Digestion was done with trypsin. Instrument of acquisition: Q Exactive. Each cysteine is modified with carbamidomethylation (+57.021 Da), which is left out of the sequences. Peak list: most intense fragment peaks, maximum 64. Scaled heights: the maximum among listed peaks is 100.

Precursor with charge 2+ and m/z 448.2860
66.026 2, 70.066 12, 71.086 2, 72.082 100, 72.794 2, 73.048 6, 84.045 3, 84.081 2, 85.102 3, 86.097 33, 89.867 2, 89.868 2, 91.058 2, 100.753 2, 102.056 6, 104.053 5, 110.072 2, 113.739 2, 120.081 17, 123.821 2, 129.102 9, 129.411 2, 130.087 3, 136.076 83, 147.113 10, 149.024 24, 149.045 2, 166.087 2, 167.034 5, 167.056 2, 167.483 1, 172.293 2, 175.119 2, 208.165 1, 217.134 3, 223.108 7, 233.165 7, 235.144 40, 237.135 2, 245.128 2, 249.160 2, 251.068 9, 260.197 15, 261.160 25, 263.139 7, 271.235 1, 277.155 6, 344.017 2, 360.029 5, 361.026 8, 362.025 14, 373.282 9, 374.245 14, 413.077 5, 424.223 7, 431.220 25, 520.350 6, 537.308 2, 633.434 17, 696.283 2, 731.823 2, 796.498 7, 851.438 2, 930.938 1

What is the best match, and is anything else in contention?
VYLFLLK
Probability correct: 0.99

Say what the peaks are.
m/z 147.113: y1
m/z 260.197: y2
m/z 373.282: y3
m/z 520.350: y4
m/z 633.434: y5
m/z 796.498: y6
m/z 263.139: b2
m/z 129.102: y1-H2O
m/z 130.087: y1-NH3
m/z 245.128: b2-H2O
m/z 235.144: a2
m/z 233.165: internal LF-CO
m/z 249.160: internal YL-CO
m/z 261.160: internal LF
m/z 277.155: internal YL
m/z 374.245: internal LFL
m/z 424.223: internal YLF
m/z 537.308: internal YLFL
m/z 72.082: imm V
m/z 84.081: imm K-NH3
m/z 86.097: imm L/I
m/z 120.081: imm F
m/z 136.076: imm Y

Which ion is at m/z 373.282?
Peak m/z 373.282 -> y3: the last 3 residues (LLK), charge 1+.

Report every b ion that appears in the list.
b2.

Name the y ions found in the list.
y1, y2, y3, y4, y5 and y6.

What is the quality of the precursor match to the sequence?
The error is -0.5 ppm, given a calculated m/z of 448.2862.